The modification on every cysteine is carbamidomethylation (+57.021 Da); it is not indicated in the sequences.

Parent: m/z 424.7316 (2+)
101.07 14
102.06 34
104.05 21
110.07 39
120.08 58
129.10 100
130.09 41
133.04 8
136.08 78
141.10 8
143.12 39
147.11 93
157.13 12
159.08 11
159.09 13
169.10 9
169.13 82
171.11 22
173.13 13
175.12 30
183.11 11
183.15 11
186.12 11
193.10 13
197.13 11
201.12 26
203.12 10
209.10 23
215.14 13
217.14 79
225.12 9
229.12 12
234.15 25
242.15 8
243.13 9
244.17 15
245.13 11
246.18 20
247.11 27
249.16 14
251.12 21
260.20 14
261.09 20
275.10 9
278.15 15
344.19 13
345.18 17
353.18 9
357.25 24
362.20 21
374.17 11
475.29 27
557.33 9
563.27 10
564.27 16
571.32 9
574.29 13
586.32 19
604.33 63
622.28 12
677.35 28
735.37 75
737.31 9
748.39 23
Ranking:
* IMELQSK, 99%
Chemical formula: C36H65N9O12S
Calculated monoisotopic mass: 847.4473 Da
Precursor mass error: +1.5 ppm
Matched intensity: 42%
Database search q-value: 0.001
Neutral mass: 847.449 Da
Order not shown by the fragments: none
Fragment assignments: immonium Q = 101.07 | immonium E = 102.06 | immonium M = 104.05 | y1-H2O+ = 129.10 | y1-NH3+ = 130.09 | y1+ = 147.11 | a2+ = 217.14 | y2+ = 234.15 | b2+ = 245.13 | y3-H2O+ = 344.19 | y3-NH3+ = 345.18 | y3+ = 362.20 | b3+ = 374.17 | y4+ = 475.29 | y5-H2O+ = 586.32 | y5+ = 604.33 | y6+ = 735.37

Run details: Sampled organism(s): Actinia fragacea. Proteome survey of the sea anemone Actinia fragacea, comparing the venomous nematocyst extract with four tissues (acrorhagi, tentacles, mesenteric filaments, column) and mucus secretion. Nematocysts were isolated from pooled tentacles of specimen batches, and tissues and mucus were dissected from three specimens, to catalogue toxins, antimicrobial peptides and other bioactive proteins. Sample conditions: extract: SDT buffer protein extract, trypsin digest. The protease used was trypsin. MS2 spectra: HCD, acquired on Q Exactive HF.